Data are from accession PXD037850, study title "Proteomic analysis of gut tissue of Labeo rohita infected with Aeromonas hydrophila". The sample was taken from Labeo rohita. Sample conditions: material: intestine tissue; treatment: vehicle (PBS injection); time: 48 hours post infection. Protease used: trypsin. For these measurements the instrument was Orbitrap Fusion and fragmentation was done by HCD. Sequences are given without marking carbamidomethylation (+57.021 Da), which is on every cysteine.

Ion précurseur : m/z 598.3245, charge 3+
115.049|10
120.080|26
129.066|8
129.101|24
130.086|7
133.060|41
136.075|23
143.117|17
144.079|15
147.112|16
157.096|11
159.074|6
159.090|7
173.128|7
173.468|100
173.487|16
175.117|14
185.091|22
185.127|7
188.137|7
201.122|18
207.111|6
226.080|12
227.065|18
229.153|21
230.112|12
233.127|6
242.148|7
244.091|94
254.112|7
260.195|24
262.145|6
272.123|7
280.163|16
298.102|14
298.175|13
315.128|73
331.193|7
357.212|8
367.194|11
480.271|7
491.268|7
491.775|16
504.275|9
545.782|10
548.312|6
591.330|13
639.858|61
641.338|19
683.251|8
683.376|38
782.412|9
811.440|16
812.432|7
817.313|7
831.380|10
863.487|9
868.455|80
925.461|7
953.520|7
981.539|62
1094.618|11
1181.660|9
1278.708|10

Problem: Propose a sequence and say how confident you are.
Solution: DQALSPSILGGLHEISR, probability 99%

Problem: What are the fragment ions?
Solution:
| m/z | ion |
|---|---|
| 115.049 | int GG |
| 157.096 | int SP-CO |
| 173.128 | int LS-CO |
| 175.117 | y1 |
| 185.091 | int SP |
| 185.127 | int AL |
| 201.122 | int LS |
| 226.080 | b2-H2O |
| 227.065 | b2-NH3 |
| 244.091 | b2 |
| 254.112 | int SPS-H2O |
| 262.145 | y2 |
| 272.123 | int SPS |
| 280.163 | int LSP-H2O |
| 298.102 | b3-NH3 |
| 298.175 | int LSP |
| 315.128 | b3 |
| 491.268 | y9++ |
| 504.275 | y4 |
| 591.330 | y11++ |
| 639.858 | y12++ |
| 641.338 | y5 |
| 683.376 | y13++ |
| 811.440 | y7 |
| 868.455 | y8 |
| 981.539 | y9 |
| 1094.618 | y10 |
| 1181.660 | y11 |
| 1278.708 | y12 |

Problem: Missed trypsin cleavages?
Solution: None were missed.

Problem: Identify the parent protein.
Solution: Transport Sec31A-like protein (ROHU_011496, A0A498LU62), residues 957 to 973.

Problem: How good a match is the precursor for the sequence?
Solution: From the calculated m/z, 598.3232, an error of +2.1 ppm follows.